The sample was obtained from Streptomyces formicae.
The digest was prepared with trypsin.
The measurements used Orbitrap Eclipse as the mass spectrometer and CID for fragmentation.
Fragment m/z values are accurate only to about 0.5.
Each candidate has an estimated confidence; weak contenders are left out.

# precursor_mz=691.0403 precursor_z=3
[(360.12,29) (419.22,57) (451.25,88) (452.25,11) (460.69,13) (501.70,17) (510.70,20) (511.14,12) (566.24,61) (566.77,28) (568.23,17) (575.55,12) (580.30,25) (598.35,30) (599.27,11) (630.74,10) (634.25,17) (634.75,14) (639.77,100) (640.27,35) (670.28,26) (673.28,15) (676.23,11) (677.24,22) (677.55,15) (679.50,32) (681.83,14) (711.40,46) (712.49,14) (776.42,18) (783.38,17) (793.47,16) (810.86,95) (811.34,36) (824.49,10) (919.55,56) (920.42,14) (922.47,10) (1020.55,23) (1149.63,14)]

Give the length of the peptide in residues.
Residues: 13.

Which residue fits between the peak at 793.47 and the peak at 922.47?
The separation is 129.00, consistent with glutamate (E) at residue mass 129.04.

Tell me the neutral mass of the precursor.
From (m/z − 1.00728) × 3 we get 2070.099 Da.

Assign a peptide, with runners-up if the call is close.
[+304.2071]-DISDALTEEVNEK[+304.2071] (firm)

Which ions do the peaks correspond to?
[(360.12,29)[unknown] (419.22,57)[unknown] (451.25,88)[y1] (452.25,11)[y1 isotope] (460.69,13)[b6++] (501.70,17)[unknown] (510.70,20)[b7++] (511.14,12)[unknown] (566.24,61)[b8-H2O++] (566.77,28)[unknown] (568.23,17)[unknown] (575.55,12)[b8++] (580.30,25)[y2] (598.35,30)[unknown] (599.27,11)[unknown] (630.74,10)[unknown] (634.25,17)[unknown] (634.75,14)[unknown] (639.77,100)[b9++] (640.27,35)[unknown] (670.28,26)[unknown] (673.28,15)[unknown] (676.23,11)[unknown] (677.24,22)[unknown] (677.55,15)[unknown] (679.50,32)[unknown] (681.83,14)[unknown] (711.40,46)[unknown] (712.49,14)[unknown] (776.42,18)[y4-NH3] (783.38,17)[unknown] (793.47,16)[y4] (810.86,95)[b12++] (811.34,36)[unknown] (824.49,10)[unknown] (919.55,56)[b6] (920.42,14)[b6 isotope] (922.47,10)[y5] (1020.55,23)[b7] (1149.63,14)[b8]]

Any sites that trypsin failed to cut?
None.

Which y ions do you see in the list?
y1, y2, y4 and y5.

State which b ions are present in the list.
b6, b7, b8, b9 and b12.

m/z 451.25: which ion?
m/z 451.25: y1, the last residue (K), charge 1+.